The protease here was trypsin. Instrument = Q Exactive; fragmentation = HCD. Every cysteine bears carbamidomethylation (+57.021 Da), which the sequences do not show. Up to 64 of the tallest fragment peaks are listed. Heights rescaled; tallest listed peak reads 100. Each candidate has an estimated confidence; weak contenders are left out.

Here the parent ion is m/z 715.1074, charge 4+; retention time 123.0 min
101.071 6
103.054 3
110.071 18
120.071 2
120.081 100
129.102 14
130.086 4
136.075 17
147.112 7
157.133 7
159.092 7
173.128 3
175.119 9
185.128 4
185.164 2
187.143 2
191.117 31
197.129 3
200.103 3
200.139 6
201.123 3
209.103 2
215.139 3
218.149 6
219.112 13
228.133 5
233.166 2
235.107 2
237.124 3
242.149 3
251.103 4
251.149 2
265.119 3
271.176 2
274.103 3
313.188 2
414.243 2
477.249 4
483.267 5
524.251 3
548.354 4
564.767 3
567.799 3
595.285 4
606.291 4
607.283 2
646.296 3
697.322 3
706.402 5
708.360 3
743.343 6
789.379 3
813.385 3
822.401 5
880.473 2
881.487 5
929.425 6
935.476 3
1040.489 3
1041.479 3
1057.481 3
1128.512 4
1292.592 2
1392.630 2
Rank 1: FASGEIHALNIQALTYAQWHEMQAK
How sure: high
Molecular formula: C129H193N35O37S | Calculated mass: 2856.4017 Da | Bonds covered: 12 of 24 | Observed mass: 2856.400 Da | Residues the ladder does not order: F1-A2, S3-A8, L9-L14, M22-Q23
Labelled peaks:
  120.081 imm. F
  191.117 a(2)
  110.071 imm. H
  136.075 imm. Y
  129.102 y(1)-H2O
  219.112 b(2)
  159.092 imm. W
  147.112 y(1)
  157.133 internal AL-CO
  101.071 imm. Q
  200.139 y(2)-H2O
  743.343 y(6)
  929.425 y(7)
  218.149 y(2)
  228.133 internal LN
  1128.512 y(9)
  185.128 internal AL
  477.249 y(4)
  130.086 y(1)-NH3
  606.291 y(5)
  274.103 internal SGE
  200.103 internal QA
  201.123 y(2)-NH3
  237.124 internal TY-CO
  265.119 internal TY
  242.149 internal IQ
  1057.481 y(8)
  646.296 y(10)++
  564.767 y(9)++
  215.139 internal LT
  813.385 b(8)
  197.129 internal LT-H2O
  209.103 internal HA
  313.188 internal IQA
  1392.630 y(11)
  187.143 internal LT-CO
  235.107 internal YA
  251.149 internal IH